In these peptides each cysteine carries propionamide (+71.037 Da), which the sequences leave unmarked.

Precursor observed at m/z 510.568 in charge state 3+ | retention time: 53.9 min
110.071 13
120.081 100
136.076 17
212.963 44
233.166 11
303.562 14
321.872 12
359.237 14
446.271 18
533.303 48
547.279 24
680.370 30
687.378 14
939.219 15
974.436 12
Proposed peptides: {"SSM[Oxidation]NVDEAFSSLAR": "90%"}
Modifications: oxidation on M3
Formula: C62H100N18O25S
Share of listed intensity explained: 54%
Bond coverage: 4 of 13
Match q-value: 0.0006
Protein: Ras-related protein Rab-13 (RAB13, Q58DS5)
Protein positions: 154-167
Taxon: Bos taurus
Precursor neutral mass: 1528.682 Da
Residues whose order the peaks leave open: S1-A8, L12-R14
Fragment annotation: imm. F 120.08; y5 533.30; y6 680.37; y4 446.27; y3 359.24

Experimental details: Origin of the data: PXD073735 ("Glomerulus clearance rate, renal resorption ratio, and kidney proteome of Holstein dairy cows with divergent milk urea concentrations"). The sample was obtained from Bos taurus. Recorded for this sample: strain: German Holstein; material: kidney cortex and medulla; medium: total mixed ration, 15% crude protein. Enzyme used for proteolysis: trypsin. Instrument: Q Exactive HF.